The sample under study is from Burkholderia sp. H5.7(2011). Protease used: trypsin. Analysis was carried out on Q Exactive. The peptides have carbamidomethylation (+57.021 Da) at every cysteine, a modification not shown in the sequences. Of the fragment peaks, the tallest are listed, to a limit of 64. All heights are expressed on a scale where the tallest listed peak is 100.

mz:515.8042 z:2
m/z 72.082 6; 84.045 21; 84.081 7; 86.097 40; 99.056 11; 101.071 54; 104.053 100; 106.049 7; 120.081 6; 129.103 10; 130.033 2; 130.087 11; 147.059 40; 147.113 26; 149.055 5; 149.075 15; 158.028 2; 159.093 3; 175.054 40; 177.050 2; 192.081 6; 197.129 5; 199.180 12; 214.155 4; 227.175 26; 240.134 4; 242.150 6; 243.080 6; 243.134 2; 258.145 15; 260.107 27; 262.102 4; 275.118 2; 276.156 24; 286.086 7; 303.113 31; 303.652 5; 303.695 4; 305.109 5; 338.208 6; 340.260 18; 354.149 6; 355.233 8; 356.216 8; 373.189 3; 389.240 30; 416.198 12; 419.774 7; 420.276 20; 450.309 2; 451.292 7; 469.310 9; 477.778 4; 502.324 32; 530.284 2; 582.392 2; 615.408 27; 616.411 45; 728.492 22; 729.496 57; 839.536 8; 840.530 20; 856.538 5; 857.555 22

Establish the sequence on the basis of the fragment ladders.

A neutral mass of 1029.594 Da follows from the precursor at m/z 515.8042 with charge 2+.

Reading the y ions from the C-terminus, with water plus a proton (19.018) as the start:
y1 147.113: +128.095 = K
y2 276.156: +129.043 = E
y3 389.240: +113.084 = L/I
y4 502.324: +113.084 = L/I
y5 615.408: +113.084 = L/I
y6 728.492: +113.084 = L/I
From the end of the y ladder to the whole peptide (MH+): 302.11 = a gap, left open

b series, read from the N-terminus, starting from a proton (1.007):
b(n) 175.054: +174.047 = a gap consistent with S + S
b(n) 303.113: +128.059 = Q
b(n) 416.198: +113.085 = L/I

Combined: <gap 174.047>QLLLLEK. These steps give only the mass of each gap. Leu and Ile weigh the same, so both are written L.

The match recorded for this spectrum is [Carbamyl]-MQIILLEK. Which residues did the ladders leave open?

[Carbamyl]-M accounts for the 174.047 gap (calc. 174.046).
Its calculated mass is 1029.589 Da, and the precursor gives 1029.594.

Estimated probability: 0.90
Annotated peaks: 84.045 (immonium E-18); 84.081 (immonium K-17); 86.097 (immonium L/I); 101.071 (immonium Q); 104.053 (immonium M); 129.103 (y1-18); 130.087 (y1-17); 147.059 (a1); 147.113 (y1); 175.054 (b1); 199.180 (int. II-28); 214.155 (int. QI-28); 227.175 (int. II); 242.150 (int. QI); 243.134 (int. LE); 258.145 (y2-18); 275.118 (a2); 276.156 (y2); 286.086 (b2-17); 303.113 (b2); 338.208 (int. LLE-18); 340.260 (int. IIL); 355.233 (int. QII); 356.216 (int. LLE); 389.240 (y3); 416.198 (b3); 419.774 (y7-18^2); 502.324 (y4); 615.408 (y5); 728.492 (y6)